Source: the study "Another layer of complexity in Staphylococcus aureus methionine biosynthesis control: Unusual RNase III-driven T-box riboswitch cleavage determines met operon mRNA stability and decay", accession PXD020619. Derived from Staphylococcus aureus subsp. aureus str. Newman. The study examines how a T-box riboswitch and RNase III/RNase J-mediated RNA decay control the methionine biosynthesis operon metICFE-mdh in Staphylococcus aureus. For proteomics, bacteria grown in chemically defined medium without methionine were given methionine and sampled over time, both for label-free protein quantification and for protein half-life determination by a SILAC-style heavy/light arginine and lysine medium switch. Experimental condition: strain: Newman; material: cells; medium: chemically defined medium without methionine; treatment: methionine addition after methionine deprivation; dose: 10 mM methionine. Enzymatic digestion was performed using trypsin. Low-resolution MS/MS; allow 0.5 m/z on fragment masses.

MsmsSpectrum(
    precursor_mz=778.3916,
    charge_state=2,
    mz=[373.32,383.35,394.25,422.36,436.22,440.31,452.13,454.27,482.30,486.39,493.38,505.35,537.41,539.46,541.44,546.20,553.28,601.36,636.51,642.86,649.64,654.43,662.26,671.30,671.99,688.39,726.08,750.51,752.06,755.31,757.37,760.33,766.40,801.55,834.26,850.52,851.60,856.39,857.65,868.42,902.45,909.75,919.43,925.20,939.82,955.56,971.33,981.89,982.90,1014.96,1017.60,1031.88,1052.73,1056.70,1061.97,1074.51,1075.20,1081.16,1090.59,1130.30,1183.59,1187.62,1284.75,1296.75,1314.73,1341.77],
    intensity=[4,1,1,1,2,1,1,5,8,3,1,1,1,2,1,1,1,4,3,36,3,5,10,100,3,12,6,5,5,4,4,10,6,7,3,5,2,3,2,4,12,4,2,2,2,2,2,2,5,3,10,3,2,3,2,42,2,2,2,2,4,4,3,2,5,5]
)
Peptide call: DVGPIGDTLSDLMSK(+8.01)
Reliability: secure, 99%
Calculated mass: 1554.7691 Da
Organism: Staphylococcus aureus
Ions assigned: 373.32 y3, 454.27 a5, 482.30 b5, 486.39 y4, 601.36 y5, 642.86 y12++, 654.43 b7, 662.26 y13-H2O++, 671.30 y13++, 688.39 y6, 755.31 b8, 801.55 y7, 850.52 b9-H2O, 851.60 b9-H2O isotope, 868.42 b9, 902.45 y8, 955.56 b10, 1017.60 y9, 1056.70 y10-H2O, 1074.51 y10, 1183.59 b12, 1187.62 y11, 1284.75 y12, 1314.73 b13, 1341.77 y13